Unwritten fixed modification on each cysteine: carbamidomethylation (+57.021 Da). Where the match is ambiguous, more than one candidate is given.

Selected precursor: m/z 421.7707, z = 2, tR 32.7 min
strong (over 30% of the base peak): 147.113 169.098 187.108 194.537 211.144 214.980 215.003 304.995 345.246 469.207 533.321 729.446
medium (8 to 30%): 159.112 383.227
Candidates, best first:
1. IPVVSVTK | near certain
Monoisotopic mass: 841.5273 Da
Mass error: -0.5 ppm
Matched intensity: 30%
Backbone bonds with an ion: 4 of 7
Observed mass: 841.527 Da
Order taken from the database: V4-T7
Fragment ions:
* 147.113 = y1
* 211.144 = b2
* 383.227 = internal PVVS
* 533.321 = y5
* 729.446 = y7

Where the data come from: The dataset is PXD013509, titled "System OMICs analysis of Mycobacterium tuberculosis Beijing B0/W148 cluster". The analysed material came from Mycobacterium tuberculosis. Experimental condition: material: cells; medium: Middlebrook 7H9 with OADC; extract: whole-cell lysate, in-gel trypsin digest. The proteins had been digested by trypsin. Which instrument? Q Exactive.